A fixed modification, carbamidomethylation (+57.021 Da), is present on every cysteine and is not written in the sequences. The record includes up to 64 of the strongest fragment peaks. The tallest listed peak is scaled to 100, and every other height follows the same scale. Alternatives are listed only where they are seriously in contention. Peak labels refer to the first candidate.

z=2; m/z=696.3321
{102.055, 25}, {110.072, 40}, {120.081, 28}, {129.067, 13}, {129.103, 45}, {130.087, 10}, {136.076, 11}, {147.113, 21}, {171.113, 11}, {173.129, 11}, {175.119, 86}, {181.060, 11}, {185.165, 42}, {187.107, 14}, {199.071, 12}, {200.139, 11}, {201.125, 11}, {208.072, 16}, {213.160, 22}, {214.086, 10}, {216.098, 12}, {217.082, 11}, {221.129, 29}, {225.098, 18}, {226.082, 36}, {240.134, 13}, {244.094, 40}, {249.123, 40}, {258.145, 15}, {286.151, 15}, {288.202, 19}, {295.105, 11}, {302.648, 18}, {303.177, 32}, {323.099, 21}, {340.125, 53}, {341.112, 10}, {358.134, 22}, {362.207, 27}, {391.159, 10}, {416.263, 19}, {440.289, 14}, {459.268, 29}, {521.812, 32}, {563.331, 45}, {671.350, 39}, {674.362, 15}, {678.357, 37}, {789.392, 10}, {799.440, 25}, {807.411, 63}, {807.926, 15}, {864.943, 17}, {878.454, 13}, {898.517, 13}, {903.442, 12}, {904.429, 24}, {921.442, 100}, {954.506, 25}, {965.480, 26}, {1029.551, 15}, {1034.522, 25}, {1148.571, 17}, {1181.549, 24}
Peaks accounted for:
a1+: 102.055
imm(F): 120.081
y1+: 175.119
a2+: 216.098
b2-H2O+: 226.082
b2+: 244.094
y2-NH3+: 286.151
y2+: 303.177
b3-H2O+: 340.125
b3-NH3+: 341.112
b3+: 358.134
y3+: 416.263
y4+: 563.331
y5+: 678.357
y6-H2O+: 789.392
y7-H2O+: 903.442
y7+: 921.442
y8+: 1034.522
y9+: 1148.571
Peptide candidates:
1. ENNLNEDFIQR | 0.99
Modifications: none
Calculated mass: 1390.6477 Da
Precursor error: +1.4 ppm
Precursor neutral mass: 1390.650 Da

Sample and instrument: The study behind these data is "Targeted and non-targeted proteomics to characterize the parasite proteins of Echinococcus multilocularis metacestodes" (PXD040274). The sample under study is from Echinococcus multilocularis. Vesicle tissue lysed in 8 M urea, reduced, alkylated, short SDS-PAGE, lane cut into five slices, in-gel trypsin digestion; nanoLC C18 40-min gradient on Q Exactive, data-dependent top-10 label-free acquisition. The sample: material: metacestode vesicle tissue; method: nanoLC C18, Q Exactive, data-dependent label-free. Proteolysis: trypsin. Fragmentation was carried out by HCD.